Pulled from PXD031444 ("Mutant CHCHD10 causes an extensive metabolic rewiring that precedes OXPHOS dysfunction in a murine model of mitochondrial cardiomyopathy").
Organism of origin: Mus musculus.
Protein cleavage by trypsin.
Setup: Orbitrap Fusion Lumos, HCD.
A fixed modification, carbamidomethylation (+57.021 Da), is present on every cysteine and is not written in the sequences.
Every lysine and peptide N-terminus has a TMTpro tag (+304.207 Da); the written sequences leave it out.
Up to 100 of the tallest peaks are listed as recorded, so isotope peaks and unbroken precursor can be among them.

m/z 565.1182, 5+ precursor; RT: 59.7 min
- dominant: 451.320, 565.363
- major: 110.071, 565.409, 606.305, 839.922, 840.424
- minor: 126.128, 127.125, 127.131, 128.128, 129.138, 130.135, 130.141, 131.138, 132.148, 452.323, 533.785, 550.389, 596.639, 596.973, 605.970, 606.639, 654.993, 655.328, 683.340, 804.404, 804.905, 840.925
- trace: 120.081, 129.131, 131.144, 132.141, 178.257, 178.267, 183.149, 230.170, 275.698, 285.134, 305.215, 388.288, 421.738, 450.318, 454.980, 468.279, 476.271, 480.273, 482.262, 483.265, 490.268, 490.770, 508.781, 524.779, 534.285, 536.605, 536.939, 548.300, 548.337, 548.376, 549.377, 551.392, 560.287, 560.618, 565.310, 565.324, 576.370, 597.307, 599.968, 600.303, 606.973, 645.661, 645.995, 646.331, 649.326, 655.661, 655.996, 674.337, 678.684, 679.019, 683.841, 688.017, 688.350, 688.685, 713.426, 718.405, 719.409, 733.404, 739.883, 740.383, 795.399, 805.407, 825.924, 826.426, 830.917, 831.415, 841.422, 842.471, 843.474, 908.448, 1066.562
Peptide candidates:
#1 AISHEHSPSDLEAHFVPLVK	99%
Theoretical neutral mass: 2820.5420 Da | Bonds covered: 14 of 19 | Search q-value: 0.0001 | Protein match: Serine/threonine-protein phosphatase 2A 65 kDa regulatory subunit A alpha isoform (Ppp2r1a, Q76MZ3) | Species: Mus musculus
Ions assigned:
  451.320 y(1)
  550.389 y(2)
  275.698 y(2)++
  576.370 b(3)
  713.426 b(4)
  842.471 b(5)
  421.738 b(5)++
  490.268 b(6)++
  1066.562 b(7)
  533.785 b(7)++
  683.340 b(10)++
  739.883 b(11)++
  804.404 b(12)++
  536.605 b(12)+++
  839.922 b(13)++
  560.287 b(13)+++
  908.448 b(14)++
  605.970 b(14)+++
  654.993 b(15)+++
  688.017 b(16)+++
  524.779 b(7)-H2O++
  674.337 b(10)-H2O++
  795.399 b(12)-H2O++
  830.917 b(13)-H2O++
  548.376 a(3)
  285.134 internal HF
  110.071 imm(H)
  120.081 imm(F)
  305.215 intact tag
  126.128 reporter ion
  127.125 reporter ion
  127.131 reporter ion
  128.128 reporter ion
  129.131 reporter ion
  129.138 reporter ion
  130.135 reporter ion
  130.141 reporter ion
  131.138 reporter ion
  131.144 reporter ion
  132.141 reporter ion
  132.148 reporter ion
  452.323 y(1) isotope
  490.770 b(6)++ isotope
  534.285 b(7)++ isotope
  536.939 b(12)+++ isotope
  549.377 a(3) isotope
  551.392 y(2) isotope
  560.618 b(13)+++ isotope
  606.305 b(14)+++ isotope
  606.639 b(14)+++ 2nd isotope
  606.973 b(14)+++ 3rd isotope
  655.328 b(15)+++ isotope
  655.661 b(15)+++ 2nd isotope
  655.996 b(15)+++ 3rd isotope
  683.841 b(10)++ isotope
  688.350 b(16)+++ isotope
  688.685 b(16)+++ 2nd isotope
  740.383 b(11)++ isotope
  804.905 b(12)++ isotope
  805.407 b(12)++ 2nd isotope
  831.415 b(13)-H2O++ isotope
  840.424 b(13)++ isotope
  840.925 b(13)++ 2nd isotope
  841.422 b(13)++ 3rd isotope
  843.474 b(5) isotope